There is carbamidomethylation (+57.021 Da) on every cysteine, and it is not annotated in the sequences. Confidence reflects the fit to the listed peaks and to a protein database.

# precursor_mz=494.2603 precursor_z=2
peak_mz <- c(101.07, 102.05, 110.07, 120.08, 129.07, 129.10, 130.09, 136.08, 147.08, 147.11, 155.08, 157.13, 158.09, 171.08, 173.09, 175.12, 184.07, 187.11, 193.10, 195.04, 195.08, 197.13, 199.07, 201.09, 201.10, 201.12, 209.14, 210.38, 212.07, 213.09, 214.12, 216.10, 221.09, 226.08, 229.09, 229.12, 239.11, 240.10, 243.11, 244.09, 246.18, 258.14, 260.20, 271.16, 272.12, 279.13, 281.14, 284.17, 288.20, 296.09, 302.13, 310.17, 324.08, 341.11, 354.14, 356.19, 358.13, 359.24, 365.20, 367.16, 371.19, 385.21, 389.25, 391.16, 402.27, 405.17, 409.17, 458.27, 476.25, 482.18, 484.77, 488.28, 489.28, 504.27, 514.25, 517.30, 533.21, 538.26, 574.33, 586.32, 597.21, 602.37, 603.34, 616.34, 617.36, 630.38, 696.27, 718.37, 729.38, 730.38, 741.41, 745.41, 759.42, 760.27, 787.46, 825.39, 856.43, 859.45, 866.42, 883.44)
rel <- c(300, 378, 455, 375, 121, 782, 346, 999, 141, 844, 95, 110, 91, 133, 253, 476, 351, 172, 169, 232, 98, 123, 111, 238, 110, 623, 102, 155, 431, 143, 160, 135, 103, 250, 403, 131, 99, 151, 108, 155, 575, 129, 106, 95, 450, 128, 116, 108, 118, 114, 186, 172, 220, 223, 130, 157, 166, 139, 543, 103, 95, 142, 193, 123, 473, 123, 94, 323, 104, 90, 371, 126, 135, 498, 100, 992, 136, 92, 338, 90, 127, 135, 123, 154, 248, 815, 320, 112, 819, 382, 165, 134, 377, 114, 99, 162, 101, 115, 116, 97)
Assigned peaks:
147.11 y1
246.18 y2
402.27 y4
517.30 y5
630.38 y6
759.42 y7
229.09 b2
358.13 b3
129.10 y1-H2O
130.09 y1-NH3
741.41 y7-H2O
856.43 y8-NH3
212.07 b2-NH3
341.11 b3-NH3
201.10 a2
272.12 internal DGV
371.19 internal DGVV
385.21 internal IDGV
102.05 Imm-E
Best candidate: NNEIDGVVK
Reliability: 0.99
Modifications: none
Elemental formula: C41H70N12O16
Monoisotopic mass: 986.5033 Da
Precursor mass error: +2.8 ppm
Share of listed intensity explained: 33%
Backbone bonds with an ion: 6 of 8
From protein: Dihydrolipoyl dehydrogenase (LOC116287806, A0A6P8H1U8)
Protein positions: 434-442
Stretches of unproven order: G6-V7

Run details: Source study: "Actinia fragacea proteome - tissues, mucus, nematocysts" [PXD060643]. The analysed material came from Actinia fragacea. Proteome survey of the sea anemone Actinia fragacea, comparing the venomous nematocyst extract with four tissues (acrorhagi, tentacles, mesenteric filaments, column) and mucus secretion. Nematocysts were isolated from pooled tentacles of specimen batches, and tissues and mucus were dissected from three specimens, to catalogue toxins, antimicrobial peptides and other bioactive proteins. Cleaved with trypsin. Measurements were performed with Q Exactive HF as the instrument.